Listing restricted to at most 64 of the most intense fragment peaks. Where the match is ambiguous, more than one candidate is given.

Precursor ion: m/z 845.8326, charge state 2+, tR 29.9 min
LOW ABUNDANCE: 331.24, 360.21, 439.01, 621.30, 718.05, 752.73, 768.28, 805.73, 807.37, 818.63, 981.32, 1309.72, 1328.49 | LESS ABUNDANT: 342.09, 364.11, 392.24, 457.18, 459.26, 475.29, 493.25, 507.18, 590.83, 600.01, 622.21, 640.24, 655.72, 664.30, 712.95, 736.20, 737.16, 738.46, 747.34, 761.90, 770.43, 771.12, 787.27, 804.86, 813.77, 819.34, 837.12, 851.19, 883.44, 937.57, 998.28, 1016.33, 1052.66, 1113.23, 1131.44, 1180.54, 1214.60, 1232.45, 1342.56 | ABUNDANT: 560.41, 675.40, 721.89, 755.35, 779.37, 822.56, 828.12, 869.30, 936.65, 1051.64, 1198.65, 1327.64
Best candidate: [TMT6plex]-TQTDFNDM[Oxidation]EDDD (0.99)
Molecular formula: C64[13C]4H100N15[15N]O32S | Theoretical neutral mass: 1689.6515 Da | Explained intensity: 60% | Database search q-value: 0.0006 | Neutral mass: 1689.651 Da | Specificity: one end was not made by the enzyme | Order not shown by the fragments: none
Labelled peaks:
  331.24 b_1
  364.11 y_3
  459.26 b_2
  475.29 y_4-H2O
  493.25 y_4
  560.41 b_3
  622.21 y_5-H2O
  640.24 y_5
  675.40 b_4
  755.35 y_6
  822.56 b_5
  837.12 prec-H2O(2+)
  869.30 y_7
  936.65 b_6
  937.57 b_6+i
  1016.33 y_8
  1051.64 b_7
  1052.66 b_7+i
  1131.44 y_9
  1180.54 b_8-H2O
  1198.65 b_8
  1214.60 y_10-H2O
  1232.45 y_10
  1309.72 b_9-H2O
  1327.64 b_9
  1328.49 b_9+i
  1342.56 y_11-H2O

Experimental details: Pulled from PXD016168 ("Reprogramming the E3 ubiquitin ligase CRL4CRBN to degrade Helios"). The sample was sourced from Homo sapiens. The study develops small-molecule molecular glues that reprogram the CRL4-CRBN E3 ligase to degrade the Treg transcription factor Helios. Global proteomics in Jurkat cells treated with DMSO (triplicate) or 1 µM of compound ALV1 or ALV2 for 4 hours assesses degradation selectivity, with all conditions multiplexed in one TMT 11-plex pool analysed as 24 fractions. Experimental condition: run type: fraction series; strain: Jurkat; material: cells; health: T-cell acute lymphoblastic leukemia cell line; time: 4 hours; tmt channels: vehicle (DMSO) x3, ALV1 1 µM, ALV2 1 µM; fraction: 19. The peptides come from proteins digested with trypsin. Precursors were fragmented using CID; instrument: Orbitrap Fusion Lumos. Fragment tolerance: 0.5 m/z.